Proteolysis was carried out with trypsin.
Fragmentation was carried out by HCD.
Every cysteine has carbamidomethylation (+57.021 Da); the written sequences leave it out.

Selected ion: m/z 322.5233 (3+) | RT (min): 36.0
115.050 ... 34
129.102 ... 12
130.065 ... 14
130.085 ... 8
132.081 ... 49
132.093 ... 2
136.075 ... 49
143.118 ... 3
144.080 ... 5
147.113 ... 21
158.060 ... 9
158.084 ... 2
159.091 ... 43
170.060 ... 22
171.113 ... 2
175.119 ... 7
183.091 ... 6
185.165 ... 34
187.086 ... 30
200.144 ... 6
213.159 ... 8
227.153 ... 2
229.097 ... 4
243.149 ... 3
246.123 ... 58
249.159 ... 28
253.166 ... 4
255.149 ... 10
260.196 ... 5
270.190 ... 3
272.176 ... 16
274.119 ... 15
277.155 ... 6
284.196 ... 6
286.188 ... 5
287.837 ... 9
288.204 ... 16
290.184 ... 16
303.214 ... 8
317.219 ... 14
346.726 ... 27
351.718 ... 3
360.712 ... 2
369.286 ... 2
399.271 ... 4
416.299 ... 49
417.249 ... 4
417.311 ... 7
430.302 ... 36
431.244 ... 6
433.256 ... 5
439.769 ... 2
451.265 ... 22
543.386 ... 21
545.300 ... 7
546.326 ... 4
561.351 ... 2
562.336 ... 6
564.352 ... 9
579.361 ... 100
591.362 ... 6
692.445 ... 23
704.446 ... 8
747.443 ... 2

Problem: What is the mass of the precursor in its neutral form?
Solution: The m/z less the proton mass (1.00728), all multiplied by 3, is 964.548 Da.

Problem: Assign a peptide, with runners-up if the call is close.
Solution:
1. SWLYLRK (confidence 99%)

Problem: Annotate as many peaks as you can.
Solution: 129.10 -> y1-H2O | 130.09 -> y1-NH3 | 136.08 -> immonium Y | 147.11 -> y1 | 159.09 -> immonium W | 246.12 -> a2 | 249.16 -> LY-CO internal | 270.19 -> LR internal | 274.12 -> b2 | 277.16 -> LY internal | 286.19 -> y2-NH3 | 290.18 -> y4(2+) | 303.21 -> y2 | 346.73 -> y5(2+) | 399.27 -> y3-NH3 | 416.30 -> y3 | 433.26 -> YLR internal | 439.77 -> y6(2+) | 561.35 -> y4-H2O | 562.34 -> y4-NH3 | 579.36 -> y4 | 692.45 -> y5